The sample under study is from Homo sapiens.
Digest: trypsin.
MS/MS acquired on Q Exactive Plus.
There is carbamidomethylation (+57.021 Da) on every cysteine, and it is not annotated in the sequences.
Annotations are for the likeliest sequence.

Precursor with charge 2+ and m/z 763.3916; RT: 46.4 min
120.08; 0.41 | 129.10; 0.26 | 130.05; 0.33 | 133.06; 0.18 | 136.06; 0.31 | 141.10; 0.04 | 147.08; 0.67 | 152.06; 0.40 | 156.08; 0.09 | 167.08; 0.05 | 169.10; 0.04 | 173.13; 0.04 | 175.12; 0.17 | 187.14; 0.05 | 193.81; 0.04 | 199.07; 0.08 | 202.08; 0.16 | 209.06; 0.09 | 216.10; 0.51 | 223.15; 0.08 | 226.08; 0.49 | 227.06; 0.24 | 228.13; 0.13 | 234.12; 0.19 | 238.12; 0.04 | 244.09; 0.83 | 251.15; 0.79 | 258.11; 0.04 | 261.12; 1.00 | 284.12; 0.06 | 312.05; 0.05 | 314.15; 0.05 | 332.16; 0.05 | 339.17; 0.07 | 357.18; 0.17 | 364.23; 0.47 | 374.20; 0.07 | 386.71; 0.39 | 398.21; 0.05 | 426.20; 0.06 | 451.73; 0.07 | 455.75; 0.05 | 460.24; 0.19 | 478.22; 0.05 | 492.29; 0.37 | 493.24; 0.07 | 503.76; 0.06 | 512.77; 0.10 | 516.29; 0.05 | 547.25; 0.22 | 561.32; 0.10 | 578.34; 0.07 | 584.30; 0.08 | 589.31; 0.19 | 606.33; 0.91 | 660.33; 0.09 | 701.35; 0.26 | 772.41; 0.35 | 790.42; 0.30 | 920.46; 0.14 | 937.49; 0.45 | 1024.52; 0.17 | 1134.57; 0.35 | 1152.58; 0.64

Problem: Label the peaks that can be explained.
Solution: 147.08 (y1 +Q), 261.12 (y2 +N), 374.20 (y3 +I), 251.15 (b2 +LH), 364.23 (b3 +I), 492.29 (b4 +Q), 606.33 (b5 +N), 790.42 (b7 +PS), 937.49 (b8 +F), 1024.52 (b9 +S), 512.77 (b9++), 1152.58 (b10 +Q), 130.05 (y1-NH3), 244.09 (y2-NH3), 357.18 (y3-NH3), 589.31 (b5-NH3), 772.41 (b7-H2O), 386.71 (b7-H2O++), 460.24 (b8-H2O++), 503.76 (b9-H2O++), 1134.57 (b10-H2O), 223.15 (a2), 578.34 (a5), 216.10 (internal SQ), 228.13 (internal IN), 314.15 (internal PSF-H2O), 332.16 (internal PSF), 547.25 (internal PSFSQ), 660.33 (internal PSFSQI), 120.08 (Imm-F)

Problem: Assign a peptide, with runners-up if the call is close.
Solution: LHIQNPSFSQINQ
Match probability: 99%

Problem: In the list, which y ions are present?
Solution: y1, y2 and y3.

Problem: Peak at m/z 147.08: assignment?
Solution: Ion: y1. m/z: 147.08. Corresponds to the last residue (Q), charge 1+.

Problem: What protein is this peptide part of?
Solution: Tubulin gamma-2 chain (TUBG2, Q9NRH3), residues 218 to 230; it is shared, with other genes numbering 1.